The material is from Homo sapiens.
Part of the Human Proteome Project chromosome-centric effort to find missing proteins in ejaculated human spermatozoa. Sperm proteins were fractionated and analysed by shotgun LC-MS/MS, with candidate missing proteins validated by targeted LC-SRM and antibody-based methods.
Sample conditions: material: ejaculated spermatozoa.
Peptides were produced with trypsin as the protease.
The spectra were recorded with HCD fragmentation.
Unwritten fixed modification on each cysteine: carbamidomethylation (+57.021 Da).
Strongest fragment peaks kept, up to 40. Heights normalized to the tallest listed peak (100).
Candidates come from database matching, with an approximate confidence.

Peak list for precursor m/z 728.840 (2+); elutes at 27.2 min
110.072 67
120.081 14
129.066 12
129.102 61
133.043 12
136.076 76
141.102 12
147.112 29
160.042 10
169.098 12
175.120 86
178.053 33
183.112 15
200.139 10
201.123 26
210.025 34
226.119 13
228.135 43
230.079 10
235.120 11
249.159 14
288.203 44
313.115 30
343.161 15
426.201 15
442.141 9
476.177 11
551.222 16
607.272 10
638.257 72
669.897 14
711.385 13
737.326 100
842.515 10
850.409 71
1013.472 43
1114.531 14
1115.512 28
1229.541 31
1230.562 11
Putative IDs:
  INDTYIVSSCER - near certain
Modified residues: only the fixed ones
Formula: C60H97N17O23S
Observed mass: 1455.665 Da
Order not fixed by the main ion series: I1-N2, S9-E11
Marked peaks:
175.120,y1
551.222,y4
638.257,y5
737.326,y6
850.409,y7
1013.472,y8
1114.531,y9
1229.541,y10
228.135,b2
343.161,b3
607.272,b5
426.201,b4-H2O
200.139,a2
230.079,internal ND
133.043,immonium C(cam)
136.076,immonium Y